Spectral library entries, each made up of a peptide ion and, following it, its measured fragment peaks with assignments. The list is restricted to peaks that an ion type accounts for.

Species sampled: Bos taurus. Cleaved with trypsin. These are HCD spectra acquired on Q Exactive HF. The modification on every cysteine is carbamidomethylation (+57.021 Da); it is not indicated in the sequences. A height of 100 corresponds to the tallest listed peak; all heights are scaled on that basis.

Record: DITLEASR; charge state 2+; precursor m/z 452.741
676.360  75 y6
575.313  27 y5
572.301  7 b5
557.303  50 y5-H2O
462.230  36 y4
444.224  8 prec-NH3^2+
333.189  13 y3
330.164  4 b3
312.154  8 b3-H2O
279.157  9 y5-H2O^2+
245.126  4 y2-NH3
229.117  17 b2
201.123  100 a2
175.120  43 y1
158.093  7 y1-NH3
Estimated confidence: secure

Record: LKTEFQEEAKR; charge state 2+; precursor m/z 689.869
1137.550  100 y9
1119.552  10 y9-H2O
1036.508  32 y8
907.464  36 y7
760.406  18 y6
681.351  12 prec-NH3^2+
680.863  5 prec-H2O^2+
633.326  26 y10^2+
632.340  13 y5
569.284  12 y9^2+
503.296  11 y4
430.212  9 b7-NH3^2+
374.251  6 y3
365.193  17 b6-H2O^2+
343.236  5 b3
242.186  23 b2
175.119  44 y1
Estimated confidence: secure

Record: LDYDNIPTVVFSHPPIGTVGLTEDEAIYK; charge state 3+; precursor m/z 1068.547
1839.954  8 y17
1702.900  93 y16
1684.897  8 y16-H2O
1605.827  16 y15
1395.711  14 y13
1235.642  100 y23^2+
1226.635  10 y23-H2O^2+
1138.559  17 y10
1087.066  8 y20^2+
1081.555  16 y9
1037.529  11 y19^2+
1024.517  8 b19-H2O^2+
968.453  10 y8
924.479  8 b17-H2O^2+
920.474  9 y17^2+
867.407  7 y7
851.948  30 y16^2+
738.376  7 y6
734.333  36 b6
717.304  17 b6-NH3
716.312  8 b6-H2O
706.338  16 a6
631.345  13 internal PTVVFS
623.346  16 y5
621.249  52 b5
604.224  29 b5-NH3
593.253  11 a5
544.316  8 internal PTVVF
507.208  21 b4
506.223  12 internal YDNI
494.297  13 y4
489.193  8 b4-H2O
423.260  11 y3
397.246  15 internal PTVV
393.139  31 internal YDN
343.160  15 internal DNI
310.176  43 y2
298.174  16 internal PTV
280.165  9 internal PTV-H2O
279.098  23 internal DY
251.103  14 internal DY-CO
230.077  15 internal DN
229.118  23 b2
228.135  10 internal NI
201.123  15 a2
200.140  12 internal NI-CO
199.108  7 internal PT
147.113  14 y1
136.076  43 immonium Y
129.102  7 y1-H2O
110.071  25 immonium H
Estimated confidence: secure